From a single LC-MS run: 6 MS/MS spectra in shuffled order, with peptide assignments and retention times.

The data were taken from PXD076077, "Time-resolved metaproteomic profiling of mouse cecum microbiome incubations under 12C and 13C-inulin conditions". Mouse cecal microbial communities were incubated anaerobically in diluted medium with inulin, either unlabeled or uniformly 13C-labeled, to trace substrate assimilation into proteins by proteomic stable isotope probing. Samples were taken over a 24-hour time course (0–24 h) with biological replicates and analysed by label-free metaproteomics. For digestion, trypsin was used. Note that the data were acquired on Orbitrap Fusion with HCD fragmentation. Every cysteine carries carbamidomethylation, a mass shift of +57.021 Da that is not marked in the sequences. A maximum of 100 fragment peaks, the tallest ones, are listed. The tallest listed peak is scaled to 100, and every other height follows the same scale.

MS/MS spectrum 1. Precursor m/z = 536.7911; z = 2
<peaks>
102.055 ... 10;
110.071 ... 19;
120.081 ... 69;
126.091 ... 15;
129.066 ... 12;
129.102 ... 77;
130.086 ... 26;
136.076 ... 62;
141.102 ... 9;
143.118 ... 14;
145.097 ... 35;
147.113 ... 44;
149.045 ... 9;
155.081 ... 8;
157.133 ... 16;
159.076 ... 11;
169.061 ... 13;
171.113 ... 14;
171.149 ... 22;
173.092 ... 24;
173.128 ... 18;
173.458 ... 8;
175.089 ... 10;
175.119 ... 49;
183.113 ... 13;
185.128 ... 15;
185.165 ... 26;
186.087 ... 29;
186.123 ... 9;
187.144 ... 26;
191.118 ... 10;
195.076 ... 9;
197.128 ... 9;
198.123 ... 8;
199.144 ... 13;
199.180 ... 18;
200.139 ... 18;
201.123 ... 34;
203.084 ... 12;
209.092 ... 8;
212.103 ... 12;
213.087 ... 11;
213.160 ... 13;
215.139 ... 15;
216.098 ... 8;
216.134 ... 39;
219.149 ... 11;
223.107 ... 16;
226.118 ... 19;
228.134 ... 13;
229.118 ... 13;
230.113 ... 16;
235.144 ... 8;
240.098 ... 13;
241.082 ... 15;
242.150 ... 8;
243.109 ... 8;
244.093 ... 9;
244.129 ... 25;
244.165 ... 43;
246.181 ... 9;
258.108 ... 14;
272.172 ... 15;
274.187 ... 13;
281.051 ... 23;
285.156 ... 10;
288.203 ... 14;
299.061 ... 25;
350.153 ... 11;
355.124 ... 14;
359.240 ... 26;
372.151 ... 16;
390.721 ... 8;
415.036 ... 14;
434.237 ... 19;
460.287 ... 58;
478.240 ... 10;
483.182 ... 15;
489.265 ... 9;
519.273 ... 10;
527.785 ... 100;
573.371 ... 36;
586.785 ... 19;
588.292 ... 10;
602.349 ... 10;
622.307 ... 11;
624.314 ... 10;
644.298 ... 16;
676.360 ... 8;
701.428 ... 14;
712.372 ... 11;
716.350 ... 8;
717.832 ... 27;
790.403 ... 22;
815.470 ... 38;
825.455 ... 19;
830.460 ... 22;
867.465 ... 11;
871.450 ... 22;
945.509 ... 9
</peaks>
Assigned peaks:
y(1)+ +R: 175.119
y(2)+ +I: 288.203
y(3)+ +A: 359.240
y(4)+ +T: 460.287
y(5)+ +I: 573.371
y(6)+ +Q: 701.428
y(7)+ +N: 815.470
b(2)+ +QE: 258.108
b(3)+ +N: 372.151
b(2)-H2O+: 240.098
b(2)-NH3+: 241.082
b(3)-NH3+: 355.124
b(4)-NH3+: 483.182
a(2)+: 230.113
precursor-H2O++: 527.785
Imm-E: 102.055
Possible sequences:
1. QENQITAIR: near certain
tR = 17.1 min

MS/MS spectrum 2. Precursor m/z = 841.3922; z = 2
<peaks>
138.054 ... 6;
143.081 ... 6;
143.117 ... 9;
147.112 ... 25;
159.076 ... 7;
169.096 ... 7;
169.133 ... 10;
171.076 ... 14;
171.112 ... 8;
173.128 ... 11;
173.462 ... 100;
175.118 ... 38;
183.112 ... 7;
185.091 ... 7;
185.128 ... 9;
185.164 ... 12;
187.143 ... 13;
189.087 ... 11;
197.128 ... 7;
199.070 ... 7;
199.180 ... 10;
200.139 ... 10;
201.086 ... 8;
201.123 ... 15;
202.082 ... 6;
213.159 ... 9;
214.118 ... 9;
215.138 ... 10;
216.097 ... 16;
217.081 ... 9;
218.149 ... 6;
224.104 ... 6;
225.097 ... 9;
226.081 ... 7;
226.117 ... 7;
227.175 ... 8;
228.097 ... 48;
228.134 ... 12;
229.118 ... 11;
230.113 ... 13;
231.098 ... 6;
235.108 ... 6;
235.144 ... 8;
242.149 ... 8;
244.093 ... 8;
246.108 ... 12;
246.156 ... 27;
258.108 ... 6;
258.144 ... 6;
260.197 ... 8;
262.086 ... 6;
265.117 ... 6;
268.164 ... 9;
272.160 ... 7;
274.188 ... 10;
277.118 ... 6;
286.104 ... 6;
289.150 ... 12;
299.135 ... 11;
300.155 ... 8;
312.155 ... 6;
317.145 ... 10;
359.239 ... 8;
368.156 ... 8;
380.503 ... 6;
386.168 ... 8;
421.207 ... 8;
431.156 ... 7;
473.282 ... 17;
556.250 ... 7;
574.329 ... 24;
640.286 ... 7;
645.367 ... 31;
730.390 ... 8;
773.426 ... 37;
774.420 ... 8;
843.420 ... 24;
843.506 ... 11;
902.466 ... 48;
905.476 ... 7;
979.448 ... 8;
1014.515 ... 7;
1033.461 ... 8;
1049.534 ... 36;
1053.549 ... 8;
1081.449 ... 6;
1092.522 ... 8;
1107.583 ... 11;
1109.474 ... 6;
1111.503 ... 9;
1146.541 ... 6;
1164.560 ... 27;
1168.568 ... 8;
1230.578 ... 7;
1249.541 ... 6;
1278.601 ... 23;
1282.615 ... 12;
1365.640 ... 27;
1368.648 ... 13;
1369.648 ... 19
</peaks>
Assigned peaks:
y(1)+ +R: 175.118
y(2)+ +A: 246.156
y(3)+ +I: 359.239
y(4)+ +N: 473.282
y(5)+ +T: 574.329
y(6)+ +A: 645.367
y(7)+ +Q: 773.426
y(8)+ +E: 902.466
y(9)+ +F: 1049.534
y(10)+ +D: 1164.560
y(11)+ +N: 1278.601
y(12)+ +S: 1365.640
b(2)+ +ST: 189.087
b(3)+ +G: 246.108
b(4)+ +A: 317.145
y(10)-H2O+: 1146.541
b(2)-H2O+: 171.076
b(3)-H2O+: 228.097
b(4)-H2O+: 299.135
b(5)-H2O+: 386.168
a(4)+: 289.150
internal GAS: 216.097
internal TGA: 230.113
Possible sequences:
1. STGASNDFEQATNIAR: near certain
tR = 34.3 min

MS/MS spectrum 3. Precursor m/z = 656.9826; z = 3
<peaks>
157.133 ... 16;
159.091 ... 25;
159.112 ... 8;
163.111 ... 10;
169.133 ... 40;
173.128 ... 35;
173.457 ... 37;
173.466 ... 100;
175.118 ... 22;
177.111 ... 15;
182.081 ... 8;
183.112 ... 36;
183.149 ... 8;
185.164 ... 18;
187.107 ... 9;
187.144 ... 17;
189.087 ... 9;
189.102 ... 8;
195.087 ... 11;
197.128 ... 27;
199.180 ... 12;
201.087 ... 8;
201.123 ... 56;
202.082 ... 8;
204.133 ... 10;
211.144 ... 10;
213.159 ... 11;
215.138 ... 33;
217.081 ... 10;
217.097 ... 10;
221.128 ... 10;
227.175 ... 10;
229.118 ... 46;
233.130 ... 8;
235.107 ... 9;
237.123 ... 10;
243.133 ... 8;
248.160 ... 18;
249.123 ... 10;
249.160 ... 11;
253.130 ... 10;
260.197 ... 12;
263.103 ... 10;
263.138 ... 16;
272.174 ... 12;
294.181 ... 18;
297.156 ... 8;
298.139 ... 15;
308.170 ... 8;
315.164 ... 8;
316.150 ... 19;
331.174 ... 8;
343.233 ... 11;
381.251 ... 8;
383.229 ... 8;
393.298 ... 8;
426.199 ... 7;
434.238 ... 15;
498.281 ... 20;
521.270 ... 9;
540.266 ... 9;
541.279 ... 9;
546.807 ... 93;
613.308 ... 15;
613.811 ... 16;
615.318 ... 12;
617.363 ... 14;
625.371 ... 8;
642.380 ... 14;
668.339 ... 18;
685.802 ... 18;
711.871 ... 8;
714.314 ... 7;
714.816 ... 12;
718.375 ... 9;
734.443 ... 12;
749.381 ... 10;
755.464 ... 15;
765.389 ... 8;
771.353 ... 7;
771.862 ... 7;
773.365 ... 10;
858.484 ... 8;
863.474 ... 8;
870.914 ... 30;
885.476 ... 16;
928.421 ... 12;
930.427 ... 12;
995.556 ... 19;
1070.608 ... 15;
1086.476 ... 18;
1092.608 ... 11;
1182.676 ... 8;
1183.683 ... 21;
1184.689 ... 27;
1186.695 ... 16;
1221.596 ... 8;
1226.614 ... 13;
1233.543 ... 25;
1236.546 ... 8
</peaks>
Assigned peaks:
y(2)+ +TK: 248.160
y(3)+ +W: 434.238
y(4)+ +S: 521.270
y(5)+ +F: 668.339
y(9)+: 1086.476
y(10)+ +F: 1233.543
y(11)++ +H: 685.802
y(12)++ +G: 714.314
y(15)++ +SLL: 870.914
y(16)++ +D: 928.421
b(2)+ +LD: 229.118
b(3)+ +S: 316.150
b(3)-H2O+: 298.139
a(2)+: 201.123
internal LGH: 308.170
Imm-W: 159.091
y(12)++ M+1: 714.816
Possible sequences:
1. LDSLLGHFSDSEFSWTK: near certain
tR = 72.1 min

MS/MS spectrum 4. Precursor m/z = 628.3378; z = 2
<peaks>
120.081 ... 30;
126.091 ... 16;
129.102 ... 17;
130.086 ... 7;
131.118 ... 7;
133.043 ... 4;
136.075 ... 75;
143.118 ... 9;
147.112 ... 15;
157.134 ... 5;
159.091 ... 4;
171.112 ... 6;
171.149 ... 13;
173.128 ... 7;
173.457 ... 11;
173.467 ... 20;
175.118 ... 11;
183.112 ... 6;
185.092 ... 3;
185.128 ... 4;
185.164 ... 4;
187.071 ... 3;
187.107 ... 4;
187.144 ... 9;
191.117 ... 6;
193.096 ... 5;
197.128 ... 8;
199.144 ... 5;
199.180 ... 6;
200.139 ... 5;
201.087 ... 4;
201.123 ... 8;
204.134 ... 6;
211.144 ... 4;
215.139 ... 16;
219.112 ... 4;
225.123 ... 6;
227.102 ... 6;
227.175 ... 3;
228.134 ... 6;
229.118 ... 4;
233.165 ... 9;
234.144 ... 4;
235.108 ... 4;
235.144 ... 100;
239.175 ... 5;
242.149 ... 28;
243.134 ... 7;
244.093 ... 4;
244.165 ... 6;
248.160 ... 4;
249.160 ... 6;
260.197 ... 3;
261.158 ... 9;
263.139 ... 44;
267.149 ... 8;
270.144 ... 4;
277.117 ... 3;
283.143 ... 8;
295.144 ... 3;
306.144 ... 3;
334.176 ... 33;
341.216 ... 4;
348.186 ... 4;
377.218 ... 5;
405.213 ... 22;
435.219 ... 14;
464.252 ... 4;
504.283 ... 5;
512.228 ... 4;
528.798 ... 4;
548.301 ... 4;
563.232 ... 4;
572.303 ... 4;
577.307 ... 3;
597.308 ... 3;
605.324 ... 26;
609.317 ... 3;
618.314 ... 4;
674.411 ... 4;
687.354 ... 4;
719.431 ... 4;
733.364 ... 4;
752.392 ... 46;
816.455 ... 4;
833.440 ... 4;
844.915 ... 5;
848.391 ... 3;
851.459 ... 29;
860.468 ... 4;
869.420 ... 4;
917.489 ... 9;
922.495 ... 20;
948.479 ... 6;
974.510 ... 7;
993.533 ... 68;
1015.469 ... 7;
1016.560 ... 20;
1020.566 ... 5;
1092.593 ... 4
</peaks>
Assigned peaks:
y(1)+ +K: 147.112
y(2)+ +G: 204.134
y(4)+ +GS: 348.186
y(5)+ +S: 435.219
y(6)+ +L: 548.301
y(7)+ +G: 605.324
y(8)+ +F: 752.392
y(9)+ +V: 851.459
y(10)+ +A: 922.495
y(11)+ +A: 993.533
y(12)+ +V: 1092.593
b(2)+ +YV: 263.139
b(3)+ +A: 334.176
b(4)+ +A: 405.213
b(5)+ +V: 504.283
y(1)-H2O+: 129.102
y(1)-NH3+: 130.086
y(2)-NH3+: 187.107
a(2)+: 235.144
a(4)+: 377.218
internal VA-CO: 143.118
internal VA: 171.112
internal LS-CO: 173.128
internal LS-H2O: 183.112
internal LS: 201.123
internal VAA: 242.149
internal VAAV: 341.216
Imm-F: 120.081
Imm-Y: 136.075
Possible sequences:
1. YVAAVFGLSGSGK: near certain
tR = 44.4 min

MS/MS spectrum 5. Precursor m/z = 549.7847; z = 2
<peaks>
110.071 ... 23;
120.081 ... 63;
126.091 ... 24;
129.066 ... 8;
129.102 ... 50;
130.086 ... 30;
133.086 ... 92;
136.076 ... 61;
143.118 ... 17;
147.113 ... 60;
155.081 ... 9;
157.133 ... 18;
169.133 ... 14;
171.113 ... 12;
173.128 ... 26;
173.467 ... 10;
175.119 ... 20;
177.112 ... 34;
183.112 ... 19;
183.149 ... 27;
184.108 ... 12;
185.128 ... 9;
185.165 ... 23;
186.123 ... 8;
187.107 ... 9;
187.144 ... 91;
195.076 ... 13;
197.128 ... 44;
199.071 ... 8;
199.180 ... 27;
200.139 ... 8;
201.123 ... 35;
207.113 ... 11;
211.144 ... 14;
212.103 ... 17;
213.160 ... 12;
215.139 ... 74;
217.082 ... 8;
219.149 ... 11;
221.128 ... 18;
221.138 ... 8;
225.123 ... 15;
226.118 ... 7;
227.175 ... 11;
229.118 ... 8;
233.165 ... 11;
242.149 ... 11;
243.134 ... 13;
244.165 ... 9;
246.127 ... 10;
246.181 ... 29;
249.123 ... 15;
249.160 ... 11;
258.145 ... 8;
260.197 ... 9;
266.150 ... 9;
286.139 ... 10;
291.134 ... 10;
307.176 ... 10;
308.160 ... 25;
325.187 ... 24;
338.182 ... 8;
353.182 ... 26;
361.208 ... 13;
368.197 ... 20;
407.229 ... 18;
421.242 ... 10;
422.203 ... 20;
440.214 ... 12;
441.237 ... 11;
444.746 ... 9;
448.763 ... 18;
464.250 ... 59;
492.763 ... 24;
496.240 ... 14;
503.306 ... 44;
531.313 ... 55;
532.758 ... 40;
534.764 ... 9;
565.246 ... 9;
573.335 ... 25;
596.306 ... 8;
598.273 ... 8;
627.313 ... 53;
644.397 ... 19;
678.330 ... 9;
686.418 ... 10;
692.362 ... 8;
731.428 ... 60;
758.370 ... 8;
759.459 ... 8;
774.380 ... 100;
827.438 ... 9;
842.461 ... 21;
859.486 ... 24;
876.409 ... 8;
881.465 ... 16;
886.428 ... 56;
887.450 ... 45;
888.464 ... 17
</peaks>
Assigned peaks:
y(1)+ +K: 147.113
y(3)+ +PY: 407.229
y(4)+ +G: 464.250
y(5)+ +Y: 627.313
y(6)+ +F: 774.380
y(8)++ +PL: 492.763
b(2)+ +NP: 212.103
b(3)+ +L: 325.187
y(1)-H2O+: 129.102
y(1)-NH3+: 130.086
b(2)-NH3+: 195.076
b(3)-H2O+: 307.176
b(3)-NH3+: 308.160
a(2)+: 184.108
Imm-F: 120.081
Imm-Y: 136.076
Possible sequences:
1. NPLFYGPYK: near certain
tR = 39.1 min

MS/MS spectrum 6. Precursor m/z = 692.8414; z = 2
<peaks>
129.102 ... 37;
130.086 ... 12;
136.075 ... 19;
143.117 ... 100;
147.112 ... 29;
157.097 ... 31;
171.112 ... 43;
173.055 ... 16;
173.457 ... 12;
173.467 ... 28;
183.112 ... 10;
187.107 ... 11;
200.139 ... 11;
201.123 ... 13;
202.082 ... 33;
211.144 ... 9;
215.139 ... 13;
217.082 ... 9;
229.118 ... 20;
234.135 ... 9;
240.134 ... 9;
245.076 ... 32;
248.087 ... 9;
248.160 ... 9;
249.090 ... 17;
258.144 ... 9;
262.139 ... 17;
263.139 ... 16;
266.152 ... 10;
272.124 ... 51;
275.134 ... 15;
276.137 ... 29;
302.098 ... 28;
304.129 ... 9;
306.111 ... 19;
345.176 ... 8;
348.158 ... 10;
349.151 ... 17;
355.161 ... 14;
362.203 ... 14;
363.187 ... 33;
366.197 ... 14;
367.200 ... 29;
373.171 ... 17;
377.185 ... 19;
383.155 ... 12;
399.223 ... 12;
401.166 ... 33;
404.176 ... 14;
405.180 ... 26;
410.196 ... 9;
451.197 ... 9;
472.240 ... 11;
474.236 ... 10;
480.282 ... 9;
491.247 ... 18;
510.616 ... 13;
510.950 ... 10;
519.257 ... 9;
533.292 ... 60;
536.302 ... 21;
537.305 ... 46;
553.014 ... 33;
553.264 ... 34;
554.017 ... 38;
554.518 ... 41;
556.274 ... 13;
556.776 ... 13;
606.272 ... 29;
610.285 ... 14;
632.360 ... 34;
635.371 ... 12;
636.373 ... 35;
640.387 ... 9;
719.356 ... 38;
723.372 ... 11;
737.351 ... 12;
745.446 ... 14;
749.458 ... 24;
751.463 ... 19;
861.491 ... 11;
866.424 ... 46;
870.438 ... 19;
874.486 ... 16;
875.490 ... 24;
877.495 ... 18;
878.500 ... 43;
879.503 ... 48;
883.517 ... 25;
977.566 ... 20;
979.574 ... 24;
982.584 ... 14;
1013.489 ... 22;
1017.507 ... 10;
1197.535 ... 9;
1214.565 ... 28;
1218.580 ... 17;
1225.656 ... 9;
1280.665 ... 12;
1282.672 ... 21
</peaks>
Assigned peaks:
y(1)+ +K: 147.112
y(2)+ +T: 248.160
y(3)+ +N: 362.203
y(4)+ +E: 491.247
y(5)+ +D: 606.272
y(6)+ +L: 719.356
y(7)+ +F: 866.424
y(8)+ +F: 1013.489
y(10)+ +SN: 1214.565
b(2)+ +AV: 171.112
b(3)+ +S: 258.144
b(5)+ +NF: 519.257
y(1)-H2O+: 129.102
y(1)-NH3+: 130.086
y(3)-NH3+: 345.176
y(10)-NH3+: 1197.535
b(3)-H2O+: 240.134
b(4)-NH3+: 355.161
a(2)+: 143.117
internal SNF: 349.151
Possible sequences:
1. AVSNFFLDENTK: near certain
tR = 45.8 min